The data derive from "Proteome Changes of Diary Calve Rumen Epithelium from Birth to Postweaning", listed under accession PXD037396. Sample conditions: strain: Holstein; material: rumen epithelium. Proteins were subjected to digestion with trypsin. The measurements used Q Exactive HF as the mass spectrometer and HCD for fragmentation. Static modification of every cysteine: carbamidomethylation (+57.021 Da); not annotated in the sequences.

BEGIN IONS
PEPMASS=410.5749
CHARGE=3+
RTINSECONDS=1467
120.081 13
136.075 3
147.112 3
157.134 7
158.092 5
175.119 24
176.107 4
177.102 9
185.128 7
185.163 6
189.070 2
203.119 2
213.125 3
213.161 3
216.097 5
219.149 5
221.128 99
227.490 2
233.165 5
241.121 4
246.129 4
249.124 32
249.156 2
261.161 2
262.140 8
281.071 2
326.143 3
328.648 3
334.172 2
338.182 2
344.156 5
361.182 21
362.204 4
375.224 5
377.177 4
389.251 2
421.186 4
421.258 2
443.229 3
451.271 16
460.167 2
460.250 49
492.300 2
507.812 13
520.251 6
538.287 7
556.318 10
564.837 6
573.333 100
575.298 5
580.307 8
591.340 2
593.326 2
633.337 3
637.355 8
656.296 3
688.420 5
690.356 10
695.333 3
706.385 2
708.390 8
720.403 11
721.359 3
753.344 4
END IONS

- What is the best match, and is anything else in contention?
  TNIGRPVAFVR (confidence 0.99)

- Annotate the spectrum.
  m/z 120.081: imm F
m/z 158.092: y1-NH3
m/z 175.119: y1
m/z 216.097: b2
m/z 421.258: y3
m/z 451.271: y8 2+
m/z 492.300: y4
m/z 507.812: y9 2+
m/z 556.318: y10-NH3 2+
m/z 564.837: y10 2+
m/z 688.420: y6
m/z 720.403: b7-H2O
Probable second peptide in the scan: LAVYIDK [z=2] - y1 147.112, b2 185.128, y2 262.140, y3 375.224, y4 538.287, y5 637.355, y6 708.390